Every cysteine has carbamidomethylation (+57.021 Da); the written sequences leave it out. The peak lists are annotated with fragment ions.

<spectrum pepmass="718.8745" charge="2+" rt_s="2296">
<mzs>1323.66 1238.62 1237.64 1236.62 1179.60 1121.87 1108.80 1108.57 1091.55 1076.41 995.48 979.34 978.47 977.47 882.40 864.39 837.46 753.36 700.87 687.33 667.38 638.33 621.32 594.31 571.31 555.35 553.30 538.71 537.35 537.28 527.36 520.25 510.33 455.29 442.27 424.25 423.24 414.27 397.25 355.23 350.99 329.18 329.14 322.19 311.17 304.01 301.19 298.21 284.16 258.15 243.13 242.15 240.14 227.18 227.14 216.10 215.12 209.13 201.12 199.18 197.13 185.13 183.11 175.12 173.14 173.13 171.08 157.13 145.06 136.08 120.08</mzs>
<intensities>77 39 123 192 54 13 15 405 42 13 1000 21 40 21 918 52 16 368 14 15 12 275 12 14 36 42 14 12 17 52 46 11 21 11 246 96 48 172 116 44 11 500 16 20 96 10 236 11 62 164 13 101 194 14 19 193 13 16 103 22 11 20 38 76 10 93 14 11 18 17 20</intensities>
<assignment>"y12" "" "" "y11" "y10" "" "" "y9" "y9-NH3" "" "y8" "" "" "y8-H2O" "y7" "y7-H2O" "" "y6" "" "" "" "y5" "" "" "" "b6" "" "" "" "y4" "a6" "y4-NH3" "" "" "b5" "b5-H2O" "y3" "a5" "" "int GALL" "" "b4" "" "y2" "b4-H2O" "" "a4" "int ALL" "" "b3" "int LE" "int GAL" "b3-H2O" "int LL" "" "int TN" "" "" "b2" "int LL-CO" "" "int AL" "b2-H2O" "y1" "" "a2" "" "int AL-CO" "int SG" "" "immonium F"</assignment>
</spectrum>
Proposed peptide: LSGALLEDTNTFR - 0.99
Modifications: none
Chemical formula: C62H101N17O22
Mass error: +2.6 ppm
Bonds covered: 12 of 12
Taxon: Homo sapiens
Neutral mass: 1435.734 Da
Order not fixed by the main ion series: none

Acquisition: The origin of the sample is Homo sapiens. Precursor fragmentation: HCD.